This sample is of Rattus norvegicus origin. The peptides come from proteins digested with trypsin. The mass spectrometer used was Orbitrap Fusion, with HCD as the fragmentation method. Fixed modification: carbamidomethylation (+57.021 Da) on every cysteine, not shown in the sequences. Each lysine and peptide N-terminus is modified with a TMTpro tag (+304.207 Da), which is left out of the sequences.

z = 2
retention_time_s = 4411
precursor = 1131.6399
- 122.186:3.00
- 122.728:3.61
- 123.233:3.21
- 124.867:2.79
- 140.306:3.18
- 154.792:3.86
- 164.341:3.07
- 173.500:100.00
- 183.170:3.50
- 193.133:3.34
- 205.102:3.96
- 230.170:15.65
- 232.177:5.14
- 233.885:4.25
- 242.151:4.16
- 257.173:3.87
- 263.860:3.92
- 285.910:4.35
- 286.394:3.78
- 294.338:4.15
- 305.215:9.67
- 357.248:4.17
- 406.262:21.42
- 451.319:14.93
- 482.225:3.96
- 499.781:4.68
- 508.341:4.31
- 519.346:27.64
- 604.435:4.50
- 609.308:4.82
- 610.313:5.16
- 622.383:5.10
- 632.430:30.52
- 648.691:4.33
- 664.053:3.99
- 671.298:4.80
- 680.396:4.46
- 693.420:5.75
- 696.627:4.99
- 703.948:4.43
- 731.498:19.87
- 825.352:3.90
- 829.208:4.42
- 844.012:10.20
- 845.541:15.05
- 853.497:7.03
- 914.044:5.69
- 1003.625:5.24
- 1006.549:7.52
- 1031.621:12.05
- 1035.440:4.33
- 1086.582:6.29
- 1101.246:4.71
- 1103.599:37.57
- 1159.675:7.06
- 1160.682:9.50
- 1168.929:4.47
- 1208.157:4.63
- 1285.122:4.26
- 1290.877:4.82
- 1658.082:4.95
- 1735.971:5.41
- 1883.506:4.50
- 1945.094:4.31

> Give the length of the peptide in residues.
Peptide length = 15 residues.

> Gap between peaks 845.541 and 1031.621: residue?
The difference is 186.080, which corresponds to tryptophan (W), residue mass 186.079.

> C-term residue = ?
K, that is, lysine.

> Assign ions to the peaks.
tag ion at 305.215, b1 at 406.262, y1 at 451.319, int(PPSEA) at 482.225, y2 at 508.341, b2 at 519.346, a3 at 604.435, y3 at 622.383, b3 at 632.430, y4 at 693.420, b4 at 731.498, b5 at 845.541, a6 at 1003.625, y7 at 1006.549, b6 at 1031.621, y8-NH3 at 1086.582, y8 at 1103.599, b7 at 1159.675, b7+i at 1160.682

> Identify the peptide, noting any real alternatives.
TIIVNWQPPSEANGK
Estimated confidence: 0.99

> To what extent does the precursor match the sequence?
Calculated m/z 1131.6405 implies an error of -0.6 ppm.